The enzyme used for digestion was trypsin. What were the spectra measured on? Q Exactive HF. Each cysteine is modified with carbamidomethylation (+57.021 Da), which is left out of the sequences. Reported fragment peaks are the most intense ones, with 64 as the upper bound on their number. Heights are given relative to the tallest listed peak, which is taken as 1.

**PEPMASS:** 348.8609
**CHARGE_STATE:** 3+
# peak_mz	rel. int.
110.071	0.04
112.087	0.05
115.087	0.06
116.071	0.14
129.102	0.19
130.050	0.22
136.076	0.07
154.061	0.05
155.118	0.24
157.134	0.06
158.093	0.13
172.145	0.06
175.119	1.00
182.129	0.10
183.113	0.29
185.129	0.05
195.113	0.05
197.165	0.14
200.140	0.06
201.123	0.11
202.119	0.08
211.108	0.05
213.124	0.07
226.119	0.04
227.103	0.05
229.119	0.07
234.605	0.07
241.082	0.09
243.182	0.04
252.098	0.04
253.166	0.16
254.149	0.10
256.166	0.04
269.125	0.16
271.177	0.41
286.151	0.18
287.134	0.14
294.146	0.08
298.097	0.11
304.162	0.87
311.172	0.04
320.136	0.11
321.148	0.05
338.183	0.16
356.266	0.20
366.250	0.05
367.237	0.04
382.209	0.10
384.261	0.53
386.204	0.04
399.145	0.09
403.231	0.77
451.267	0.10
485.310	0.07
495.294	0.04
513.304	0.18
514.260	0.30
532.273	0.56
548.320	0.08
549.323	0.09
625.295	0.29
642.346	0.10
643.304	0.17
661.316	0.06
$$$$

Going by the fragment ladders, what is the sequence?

Neutral precursor mass: 1043.561 Da, from m/z 348.8609 at charge 3+.

y ions in order from the C-terminus, measured from water plus a proton (19.018):
y1 175.119: +156.101 = R
y2 304.162: +129.043 = E
y3 403.231: +99.069 = V
y4 532.273: +129.042 = E
y5 661.316: +129.043 = E
Interval from the last y ion to the full peptide (MH+): 383.25 = an unread stretch

b ladder from the N-terminus, baseline proton = 1.007:
b2 200.140: +199.133 = possibly A + K
b3 271.177: +71.037 = A
b4 384.261: +113.084 = L/I
b5 513.304: +129.043 = E
b6 642.346: +129.042 = E
The last b ion falls 384.21 short of MH+ minus water, which corresponds to an unread stretch

Putting the steps together: [199.133 Da]ALEEVER. This is not a full sequence. L = Leu or Ile.

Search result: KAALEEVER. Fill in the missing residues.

KA accounts for the 199.133 gap (calc. 199.132).
Whole peptide: calculated 1043.561 Da, measured 1043.561.

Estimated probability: 99%
Peaks accounted for:
112.087: immonium R-17
157.134: int. AL-28
158.093: y1-17
172.145: a2
175.119: y1
182.129: b2-18
183.113: b2-17
185.129: int. AL
200.140: b2
201.123: int. EV-28
202.119: y3^2
211.108: int. EV-18
229.119: int. EV
243.182: a3
253.166: b3-18
254.149: b3-17
256.166: int. AAL
271.177: b3
286.151: y2-18
287.134: y2-17
304.162: y2
356.266: a4
366.250: b4-18
367.237: b4-17
384.261: b4
386.204: y3-17
403.231: y3
485.310: a5
495.294: b5-18
513.304: b5
514.260: y4-18
532.273: y4
642.346: b6
643.304: y5-18
661.316: y5